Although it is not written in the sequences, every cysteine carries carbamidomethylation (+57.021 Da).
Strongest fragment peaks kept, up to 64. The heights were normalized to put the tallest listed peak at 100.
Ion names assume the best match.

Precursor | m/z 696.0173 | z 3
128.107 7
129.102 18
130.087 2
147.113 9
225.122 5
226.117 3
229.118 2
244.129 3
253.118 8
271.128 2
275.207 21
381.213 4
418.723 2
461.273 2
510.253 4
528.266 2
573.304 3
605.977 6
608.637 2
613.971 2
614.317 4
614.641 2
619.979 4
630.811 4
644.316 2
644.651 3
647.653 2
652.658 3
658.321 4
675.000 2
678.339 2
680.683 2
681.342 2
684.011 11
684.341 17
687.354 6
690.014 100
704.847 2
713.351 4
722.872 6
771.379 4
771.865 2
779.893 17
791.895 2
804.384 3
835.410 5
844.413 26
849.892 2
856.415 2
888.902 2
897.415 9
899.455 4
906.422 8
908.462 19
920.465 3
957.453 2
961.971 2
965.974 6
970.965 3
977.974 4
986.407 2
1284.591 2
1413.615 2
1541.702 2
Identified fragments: 147.113 -> y(1), 275.207 -> y(2), 461.273 -> y(4), 573.304 -> y(10)(2+), 630.811 -> y(11)(2+), 687.354 -> y(12)(2+), 722.872 -> y(13)(2+), 779.893 -> y(14)(2+), 844.413 -> y(15)(2+), 908.462 -> y(16)(2+), 605.977 -> y(16)(3+), 965.974 -> y(17)(2+), 644.316 -> y(17)(3+), 271.128 -> b(2), 528.266 -> b(4), 713.351 -> b(6), 906.422 -> b(16)(2+), 129.102 -> y(1)-18, 130.087 -> y(1)-17, 771.379 -> y(14)-17(2+), 835.410 -> y(15)-18(2+), 899.455 -> y(16)-18(2+), 957.453 -> y(17)-17(2+), 253.118 -> b(2)-18, 381.213 -> b(3)-18, 510.253 -> b(4)-18, 804.384 -> b(14)-18(2+), 897.415 -> b(16)-18(2+), 128.107 -> a(1), 690.014 -> precursor-18(3+), 229.118 -> int(ID), 244.129 -> int(DK), 644.651 -> y(17)(3+)+i
Candidate peptides:
  (+42.01)-LDKENAIDRAEQAEADKK (50%)
  (+42.01)-LDKENALDRAEQAEADKK (50%)
The sequence fits with Ile and with Leu.

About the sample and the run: The biological source of the sample is Homo sapiens. The digestion used trypsin. The spectra were recorded with HCD fragmentation.